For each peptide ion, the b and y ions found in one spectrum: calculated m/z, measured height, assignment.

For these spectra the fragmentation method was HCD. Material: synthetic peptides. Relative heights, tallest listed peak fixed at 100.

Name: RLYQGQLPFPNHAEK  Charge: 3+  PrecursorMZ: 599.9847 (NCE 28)
746.394[100] "b6"
939.468[98] "y8"
695.347[75] "y6"
859.478[54] "b7"
470.238[46] "y8++"
561.314[22] "b4"
217.132[20] "b3++"
373.701[16] "b6++"
842.416[16] "y7"
618.336[15] "b5"
309.672[13] "b5++"
430.243[12] "b7++"
348.177[10] "y6++"
433.256[9] "b3"
526.780[9] "y9++"
281.161[7] "b4++"
1052.552[5] "y9"
484.251[4] "y4"
478.769[4] "b8++"
421.711[4] "y7++"
1103.600[4] "b9"
147.113[4] "y1"
826.421[3] "b14++"
270.192[3] "b2"
598.294[3] "y5"
347.193[2] "y3"
726.381[2] "b12++"
276.155[1] "y2"
761.899[1] "b13++"
590.809[1] "y10++"
1314.695[1] "b11"
552.303[1] "b9++"
683.349[1] "y12++"
1237.632[1] "y11"

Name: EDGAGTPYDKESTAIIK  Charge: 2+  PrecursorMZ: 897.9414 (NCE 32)
1264.678[100] "y11"
632.843[52] "y11++"
260.197[46] "y2"
147.113[29] "y1"
775.907[22] "y15++"
302.098[16] "b3"
1004.562[16] "y9"
531.205[14] "b6"
761.440[12] "y7"
632.398[12] "y6"
1167.626[11] "y10"
683.367[11] "y12++"
373.281[9] "y3"
1535.686[8] "b15"
444.318[7] "y4"
373.135[6] "b4"
833.420[5] "y16++"
747.396[5] "y14++"
545.366[5] "y5"
430.157[5] "b5"
1365.726[5] "y12"
245.077[4] "b2"
676.286[4] "b13++"
584.316[3] "y10++"
1351.565[3] "b13"
906.348[2] "b9"
1250.517[2] "b12"
1648.770[1] "b16"
768.347[1] "b15++"
582.246[1] "b11++"
1550.806[1] "y15"
824.889[1] "b16++"
1493.785[1] "y14"
1034.443[1] "b10"

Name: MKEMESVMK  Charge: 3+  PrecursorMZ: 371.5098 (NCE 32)
278.153[100] "y2"
147.113[87] "y1"
464.254[37] "y4"
389.185[30] "b3"
260.143[23] "b2"
377.222[18] "y3"
593.296[12] "y5"
724.337[10] "y6"
853.379[8] "y7"
835.369[6] "b7"
491.241[5] "y8++"
520.226[5] "b4"

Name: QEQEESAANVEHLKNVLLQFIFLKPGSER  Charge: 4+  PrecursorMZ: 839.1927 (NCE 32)
545.268[100] "y5"
258.108[54] "b2"
933.515[50] "y8"
673.363[38] "y6"
786.447[29] "y7"
904.173[25] "y24+++"
1046.599[20] "y9"
1193.668[19] "y10"
175.119[19] "y1"
851.483[18] "y22+++"
467.261[15] "y8++"
947.187[14] "y25+++"
875.162[13] "y23+++"
1321.726[11] "y11"
386.167[10] "b3"
990.201[10] "y26+++"
337.185[9] "y6++"
523.803[9] "y9++"
945.054[9] "y16++"
774.451[7] "y13++"
1017.536[7] "b27+++"
1134.647[6] "y19++"
713.753[6] "y18+++"
717.909[6] "y12++"
597.338[6] "y10++"
1001.596[5] "y17++"
881.007[5] "y15++"
827.804[5] "y21+++"
678.348[5] "b18+++"
448.215[4] "y4"
393.727[2] "y7++"

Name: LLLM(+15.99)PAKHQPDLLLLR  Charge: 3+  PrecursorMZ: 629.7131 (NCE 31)
700.922[100] "y12++"
839.535[61] "y7"
227.175[46] "b2"
774.440[29] "y13++"
830.982[23] "y14++"
627.455[20] "y5"
1104.652[18] "y9"
340.259[16] "b3"
175.119[15] "y1"
552.830[12] "y9++"
967.594[11] "y8"
616.877[11] "y10++"
420.271[8] "y7++"
487.295[6] "b4"
514.371[5] "y4"
652.396[5] "y11++"
524.802[5] "b9++"
401.287[5] "y3"
1232.747[3] "y10"
1400.837[3] "y12"
288.203[3] "y2"
1048.597[3] "b9"
800.468[3] "b14++"
573.329[2] "b10++"
655.385[2] "b6"

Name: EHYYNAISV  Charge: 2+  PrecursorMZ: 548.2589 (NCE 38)
205.118[100] "y2"
267.109[76] "b2"
430.172[70] "b3"
118.086[54] "y1"
778.315[46] "b6"
707.278[34] "b5"
593.235[16] "b4"

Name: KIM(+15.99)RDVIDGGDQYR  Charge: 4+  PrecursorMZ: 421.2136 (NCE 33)
175.119[100] "y1"
338.182[95] "y2"
466.241[45] "y3"
494.268[39] "b8++"
380.213[38] "b6++"
330.679[28] "b5++"
436.755[27] "b7++"
551.290[11] "b10++"
522.779[11] "b9++"
608.803[11] "b11++"
581.268[11] "y4"
759.418[6] "b6"
233.624[3] "y3++"
638.289[3] "y5"
242.186[3] "b2"
291.138[3] "y4++"
169.595[3] "y2++"
695.311[2] "y6"
872.502[2] "b7"
195.114[2] "b3++"
545.323[2] "b4"
273.165[1] "b4++"

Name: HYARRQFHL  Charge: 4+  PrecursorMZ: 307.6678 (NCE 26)
480.252[100] "b7++"
366.190[90] "b8+++"
132.102[46] "y1"
406.717[19] "b6++"
301.130[18] "b2"
342.688[17] "b5++"
271.481[17] "b6+++"
364.202[15] "y8+++"
320.503[9] "b7+++"
269.161[7] "y2"

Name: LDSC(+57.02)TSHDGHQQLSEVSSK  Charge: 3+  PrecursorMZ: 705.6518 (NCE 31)
147.113[100] "y1"
943.919[89] "y17++"
229.118[68] "b2"
1001.432[65] "y18++"
820.387[56] "y15++"
683.776[53] "b12++"
636.320[51] "y6"
726.347[47] "y13++"
321.177[37] "y3"
900.402[37] "y16++"
600.304[36] "y11++"
769.863[35] "y14++"
877.463[32] "y8"
234.145[30] "y2"
316.150[22] "b3"
619.746[21] "b11++"